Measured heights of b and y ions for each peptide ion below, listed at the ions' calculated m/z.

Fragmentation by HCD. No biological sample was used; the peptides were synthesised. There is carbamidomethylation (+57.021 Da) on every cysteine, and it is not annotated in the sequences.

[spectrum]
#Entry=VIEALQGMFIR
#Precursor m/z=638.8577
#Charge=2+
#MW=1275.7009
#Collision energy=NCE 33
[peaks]
175.12 Th, 221 y1; 213.16 Th, 294 b2; 288.20 Th, 44 y2; 342.20 Th, 200 b3; 413.24 Th, 69 b4
435.27 Th, 49 y3; 566.31 Th, 42 y4; 623.33 Th, 333 y5; 751.39 Th, 345 y6; 864.48 Th, 999 y7
935.51 Th, 355 y8; 1064.56 Th, 674 y9; 1177.64 Th, 44 y10

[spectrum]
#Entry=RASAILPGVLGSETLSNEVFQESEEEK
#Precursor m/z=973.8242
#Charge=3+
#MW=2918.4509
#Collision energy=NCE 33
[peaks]
147.11 Th, 94 y1; 158.09 Th, 26 b3++; 276.16 Th, 85 y2; 355.22 Th, 20 b7++; 383.73 Th, 40 b8++
386.21 Th, 28 b4; 405.20 Th, 53 y3; 433.27 Th, 112 b9++; 489.81 Th, 56 b10++; 499.30 Th, 190 b5
518.32 Th, 39 b11++; 534.24 Th, 54 y4; 561.84 Th, 19 b12++; 612.38 Th, 999 b6; 621.27 Th, 256 y5
676.88 Th, 45 b14++; 750.32 Th, 172 y6; 766.46 Th, 255 b8; 865.53 Th, 524 b9; 878.37 Th, 128 y7
898.48 Th, 71 b18++; 978.61 Th, 279 b10; 1025.44 Th, 407 y8; 1035.63 Th, 107 b11; 1122.66 Th, 75 b12
1124.51 Th, 197 y9; 1154.55 Th, 25 y21++; 1251.71 Th, 106 b13; 1253.55 Th, 83 y10; 1352.75 Th, 88 b14
1367.60 Th, 115 y11; 1454.63 Th, 218 y12; 1465.84 Th, 58 b15; 1552.87 Th, 35 b16; 1567.71 Th, 59 y13
1668.76 Th, 25 y14

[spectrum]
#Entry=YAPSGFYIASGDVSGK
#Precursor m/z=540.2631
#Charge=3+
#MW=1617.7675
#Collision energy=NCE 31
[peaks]
147.11 Th, 560 y1; 204.13 Th, 176 y2; 235.11 Th, 222 b2; 291.17 Th, 436 y3; 325.16 Th, 10 y7++
332.16 Th, 87 b3; 390.23 Th, 343 y4; 419.19 Th, 30 b4; 476.21 Th, 49 b5; 505.26 Th, 83 y5
562.28 Th, 500 y6; 623.28 Th, 399 b6; 644.31 Th, 30 y13++; 649.32 Th, 920 y7; 692.84 Th, 46 y14++
720.35 Th, 999 y8; 786.35 Th, 419 b7; 833.44 Th, 160 y9; 899.43 Th, 79 b8; 996.50 Th, 75 y10
1143.57 Th, 15 y11; 1200.59 Th, 7 y12; 1287.62 Th, 45 y13

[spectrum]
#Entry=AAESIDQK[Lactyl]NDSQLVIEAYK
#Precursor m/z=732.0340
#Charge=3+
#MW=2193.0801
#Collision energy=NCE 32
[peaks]
143.08 Th, 900 b2; 147.11 Th, 408 y1; 272.12 Th, 254 b3; 310.18 Th, 389 y2; 359.16 Th, 254 b4
361.71 Th, 29 y6++; 381.21 Th, 579 y3; 418.25 Th, 31 y7++; 472.24 Th, 163 b5; 510.26 Th, 675 y4
515.25 Th, 3 b9++; 572.76 Th, 43 b10++; 583.31 Th, 31 y10++; 587.27 Th, 115 b6; 616.28 Th, 32 b11++
623.34 Th, 999 y5; 640.33 Th, 203 y11++; 680.30 Th, 72 b12++; 715.33 Th, 161 b7; 722.41 Th, 816 y6
736.85 Th, 71 b13++; 740.39 Th, 29 y12++; 804.42 Th, 11 y13++; 835.49 Th, 696 y7; 861.93 Th, 6 y14++
915.44 Th, 50 b8; 918.47 Th, 58 y15++; 963.55 Th, 213 y8; 1024.49 Th, 7 b18++; 1029.48 Th, 13 b9
1050.58 Th, 163 y9; 1144.51 Th, 62 b10; 1165.61 Th, 192 y10; 1231.54 Th, 64 b11; 1279.65 Th, 121 y11
1359.60 Th, 32 b12; 1607.83 Th, 9 y13

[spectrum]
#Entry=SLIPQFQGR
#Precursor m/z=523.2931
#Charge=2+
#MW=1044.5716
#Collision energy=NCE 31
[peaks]
175.12 Th, 26 y1; 201.12 Th, 502 b2; 232.14 Th, 19 y2; 314.21 Th, 87 b3; 318.17 Th, 5 y5++
360.20 Th, 14 y3; 366.69 Th, 474 y6++; 411.26 Th, 11 b4; 423.24 Th, 21 y7++; 507.27 Th, 153 y4
635.33 Th, 68 y5; 732.38 Th, 999 y6; 814.45 Th, 3 b7; 845.46 Th, 61 y7; 871.47 Th, 2 b8

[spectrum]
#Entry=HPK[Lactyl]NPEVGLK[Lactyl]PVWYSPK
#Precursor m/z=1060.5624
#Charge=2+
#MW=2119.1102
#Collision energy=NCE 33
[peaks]
147.11 Th, 161 y1; 235.12 Th, 999 b2; 244.17 Th, 727 y2; 331.20 Th, 519 y3; 435.24 Th, 123 b3
494.26 Th, 140 y4; 549.28 Th, 181 b4; 622.84 Th, 79 b10++; 680.34 Th, 237 y5; 874.44 Th, 59 b7
876.46 Th, 645 y7; 931.46 Th, 103 b8; 992.03 Th, 64 y16++; 1044.55 Th, 219 b9; 1076.58 Th, 184 y8
1244.66 Th, 423 b10; 1246.68 Th, 233 y10; 1345.75 Th, 96 y11; 1440.78 Th, 77 b12; 1571.85 Th, 340 y13
1626.86 Th, 46 b13; 1685.89 Th, 136 y14; 1886.01 Th, 53 y15

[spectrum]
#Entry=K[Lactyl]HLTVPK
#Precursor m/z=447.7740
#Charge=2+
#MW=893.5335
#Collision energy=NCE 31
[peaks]
147.11 Th, 329 y1; 244.17 Th, 999 y2; 276.66 Th, 23 b4++; 338.18 Th, 391 b2; 343.23 Th, 81 y3
347.72 Th, 59 y6++; 374.72 Th, 7 b6++; 444.28 Th, 29 y4; 451.27 Th, 182 b3; 552.31 Th, 172 b4
557.37 Th, 84 y5; 651.38 Th, 320 b5; 694.42 Th, 73 y6; 748.44 Th, 15 b6

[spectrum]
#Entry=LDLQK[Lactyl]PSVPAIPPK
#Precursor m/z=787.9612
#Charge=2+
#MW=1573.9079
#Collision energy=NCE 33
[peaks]
147.11 Th, 96 y1; 229.12 Th, 123 b2; 244.17 Th, 243 y2; 341.22 Th, 999 y3; 342.20 Th, 66 b3
453.28 Th, 16 y9++; 454.30 Th, 31 y4; 470.26 Th, 82 b4; 622.39 Th, 159 y6; 670.38 Th, 85 b5
767.43 Th, 14 b6; 808.49 Th, 23 y8; 905.55 Th, 439 y9; 953.53 Th, 26 b8; 1105.66 Th, 60 y10

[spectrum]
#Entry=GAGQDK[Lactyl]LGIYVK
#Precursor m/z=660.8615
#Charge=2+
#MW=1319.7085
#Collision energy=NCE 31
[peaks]
129.07 Th, 455 b2; 147.11 Th, 886 y1; 186.09 Th, 519 b3; 246.18 Th, 260 y2; 314.15 Th, 79 b4
409.24 Th, 428 y3; 429.17 Th, 110 b5; 522.33 Th, 39 y4; 538.27 Th, 34 b10++; 579.35 Th, 999 y5
629.29 Th, 39 b6; 692.43 Th, 442 y6; 742.37 Th, 33 b7; 799.39 Th, 15 b8; 892.55 Th, 290 y7
912.48 Th, 10 b9; 1007.58 Th, 487 y8; 1174.61 Th, 9 b11; 1192.66 Th, 40 y10

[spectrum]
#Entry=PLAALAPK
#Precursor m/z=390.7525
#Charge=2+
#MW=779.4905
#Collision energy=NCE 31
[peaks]
147.11 Th, 296 y1; 211.14 Th, 455 b2; 244.17 Th, 947 y2; 250.17 Th, 4 y5++; 282.18 Th, 148 b3
315.20 Th, 205 y3; 342.23 Th, 5 y7++; 353.22 Th, 144 b4; 428.29 Th, 47 y4; 466.30 Th, 98 b5
499.32 Th, 117 y5; 537.34 Th, 81 b6; 570.36 Th, 999 y6; 634.39 Th, 3 b7; 683.45 Th, 569 y7